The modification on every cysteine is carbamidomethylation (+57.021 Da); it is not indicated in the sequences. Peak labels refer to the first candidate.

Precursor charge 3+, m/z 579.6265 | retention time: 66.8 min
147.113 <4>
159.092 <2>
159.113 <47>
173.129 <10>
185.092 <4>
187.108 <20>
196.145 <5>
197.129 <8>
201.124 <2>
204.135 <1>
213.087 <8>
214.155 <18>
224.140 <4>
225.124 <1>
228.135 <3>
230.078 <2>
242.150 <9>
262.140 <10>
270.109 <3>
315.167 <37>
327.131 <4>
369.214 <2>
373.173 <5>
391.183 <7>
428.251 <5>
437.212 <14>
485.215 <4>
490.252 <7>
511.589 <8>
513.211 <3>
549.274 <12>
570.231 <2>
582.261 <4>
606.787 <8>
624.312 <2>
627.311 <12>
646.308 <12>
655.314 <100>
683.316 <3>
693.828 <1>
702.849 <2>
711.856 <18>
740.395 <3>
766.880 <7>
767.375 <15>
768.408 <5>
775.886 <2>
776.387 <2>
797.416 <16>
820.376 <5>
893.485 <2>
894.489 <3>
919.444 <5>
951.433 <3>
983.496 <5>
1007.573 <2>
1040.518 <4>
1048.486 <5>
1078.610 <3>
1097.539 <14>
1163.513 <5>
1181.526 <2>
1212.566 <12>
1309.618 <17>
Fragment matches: 147.113 [y(1)], 262.140 [y(2)], 391.183 [y(3)], 490.252 [y(4)], 627.311 [y(5)], 740.395 [y(6)], 797.416 [y(7)], 983.496 [y(8)], 1040.518 [y(9)], 1097.539 [y(10)], 549.274 [y(10)^2+], 1212.566 [y(11)], 606.787 [y(11)^2+], 1309.618 [y(12)], 655.314 [y(12)^2+], 711.856 [y(13)^2+], 775.886 [y(14)^2+], 187.108 [b(2)], 315.167 [b(3)], 428.251 [b(4)], 624.312 [b(12)^2+], 373.173 [y(3)-H2O], 646.308 [y(12)-H2O^2+], 702.849 [y(13)-H2O^2+], 766.880 [y(14)-H2O^2+], 767.375 [y(14)-NH3^2+], 159.113 [a(2)], 185.092 [internal PD-CO], 213.087 [internal PD], 214.155 [internal QL-CO], 228.135 [internal VQ], 230.078 [internal DGG], 242.150 [internal QL], 270.109 [internal PDG], 327.131 [internal PDGG], 513.211 [internal PDGGW], 570.231 [internal PDGGWG], 159.092 [immonium W], 776.387 [y(14)^2+ isotope]
Suggested sequence: SVQLPDGGWGLHVEDK
How sure: 0.99
PTMs: none
Elemental formula: C77H117N21O25
Bond coverage: 14 of 15
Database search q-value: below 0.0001

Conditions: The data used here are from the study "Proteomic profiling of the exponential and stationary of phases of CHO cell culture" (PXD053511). Organism(s): Cricetulus griseus. Experimental condition: strain: CHO-K1GS (non-antibody producing); material: cell pellet; medium: CD FortiCHO with 4 mM L-glutamine; treatment: cycloheximide before harvest; dose: 100 µg/ml for 5 min; time: 96 h (exponential phase). Digestion was done with trypsin. Setup: Orbitrap Eclipse, HCD.